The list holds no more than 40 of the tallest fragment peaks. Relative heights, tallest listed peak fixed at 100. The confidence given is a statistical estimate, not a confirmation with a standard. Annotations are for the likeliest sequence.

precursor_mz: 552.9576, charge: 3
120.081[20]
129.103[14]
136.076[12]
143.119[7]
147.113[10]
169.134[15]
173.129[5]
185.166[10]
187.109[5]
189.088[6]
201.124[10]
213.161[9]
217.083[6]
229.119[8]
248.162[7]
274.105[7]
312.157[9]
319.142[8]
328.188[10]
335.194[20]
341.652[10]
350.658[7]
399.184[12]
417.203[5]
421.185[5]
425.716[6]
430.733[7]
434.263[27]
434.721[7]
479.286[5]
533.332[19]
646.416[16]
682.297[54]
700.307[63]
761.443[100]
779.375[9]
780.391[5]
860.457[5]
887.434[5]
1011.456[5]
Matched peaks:
immonium F: 120.081
y1-H2O+: 129.103
y1+: 147.113
LV-CO internal: 185.166
VS internal: 187.109
ST internal: 189.088
DL-CO internal: 201.124
LV internal: 213.161
DL internal: 229.119
y2+: 248.162
PVD internal: 312.157
VDL internal: 328.188
y3+: 335.194
b6-H2O++: 341.652
b6++: 350.658
b7++: 399.184
b4-H2O+: 421.185
y4+: 434.263
y9++: 479.286
y5+: 533.332
y6+: 646.416
b6-H2O+: 682.297
b6+: 700.307
y7+: 761.443
b9+: 1011.456
Candidates, best first:
#1 EATHFNPVDLVVSTK	confident
Molecular formula: C74H117N19O24; Calculated mass: 1655.8519 Da; Precursor error: -0.6 ppm; Explained intensity: 81%; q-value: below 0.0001; Residues whose order the peaks leave open: E1-N6

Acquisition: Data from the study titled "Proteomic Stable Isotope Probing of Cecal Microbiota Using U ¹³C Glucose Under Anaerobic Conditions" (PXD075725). Proteins extracted from anaerobic cultures, FASP trypsin digestion (30 kDa filters), desalted; 1 µg peptides on XSelect CSH C18 nanoLC, 90 min gradient, Orbitrap Fusion DDA, HCD MS2 at 30,000 resolution, 5 m/z isolation window. Recorded for this sample: organism: mouse cecal microbiota; treatment: 100% U-13C glucose labelling; medium: deoxygenated M9 medium with 0.3 g/L sodium thioglycolate; setting: anaerobic incubation. Protein cleavage by trypsin. Mass spectrometer Orbitrap Fusion Lumos, fragmentation HCD.